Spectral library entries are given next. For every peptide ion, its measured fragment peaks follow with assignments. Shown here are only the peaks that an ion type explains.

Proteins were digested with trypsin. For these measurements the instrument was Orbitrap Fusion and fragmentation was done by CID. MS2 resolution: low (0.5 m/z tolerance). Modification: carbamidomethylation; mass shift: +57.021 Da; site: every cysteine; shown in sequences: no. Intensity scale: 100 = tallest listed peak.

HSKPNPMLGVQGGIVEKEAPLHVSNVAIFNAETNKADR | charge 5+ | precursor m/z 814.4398
353.2 18 b3
481.9 21 b9++
531.5 29 b10++
595.5 47 b11++
675.6 43 y12++
704.4 14 y6
709.1 28 b14++
723.4 100 y20+++
885.0 39 y24+++
904.5 20 y8
905.6 20 b8
931.2 53 b27+++
987.1 24 b19++
1003.5 91 y28+++
1018.4 29 y9
1019.5 21 y9 M+1
1048.5 16 y19++
1055.7 75 b30+++ or y30+++
1061.6 17 b10
1093.1 80 y31+++
1148.7 32 y21++
1165.5 26 y10
1166.5 13 y10 M+1
Match confidence: 99%

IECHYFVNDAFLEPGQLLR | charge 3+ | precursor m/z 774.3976
586.4 5 y5
625.4 15 b10++
683.5 100 y6
684.5 39 y6 M+1
699.0 30 b11++
736.9 11 y13++ or y18+++
746.3 10 b12-H2O++
755.3 20 b12++
811.1 11 b13-H2O++
812.4 30 y7
813.5 16 y7 M+1
820.1 47 b13++
925.5 18 y8
949.3 5 b7
961.2 10 b16++
Match confidence: 99%

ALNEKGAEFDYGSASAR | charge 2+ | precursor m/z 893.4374
411.2 4 b4-NH3
428.1 14 b4
548.2 13 y6
613.4 24 b6
680.0 36 y13++
711.4 60 y7
712.3 13 y7 M+1
813.4 7 b8
857.8 20 y16++
884.4 28 parent-H2O++
973.5 12 y9
1075.5 19 b10
1102.4 18 y10
1173.4 27 y11
1230.5 100 y12
1231.4 36 y12 M+1
Match confidence: 99%

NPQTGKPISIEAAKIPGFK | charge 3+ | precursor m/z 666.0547
340.2 8 b3
448.2 37 y4
449.1 7 y4 M+1
561.4 32 y5
562.4 8 y5 M+1
596.0 46 y17+++
619.1 10 b12++
626.4 7 b6
628.3 100 y18+++
654.6 70 b13++
685.9 17 y13++
689.5 23 y6
690.5 11 y6 M+1
760.6 28 y7
778.6 48 y15++
829.0 41 y16++
831.5 16 y8
832.6 11 y8 M+1
852.2 8 b17++
923.5 8 b9
960.5 22 y9
Match confidence: 99%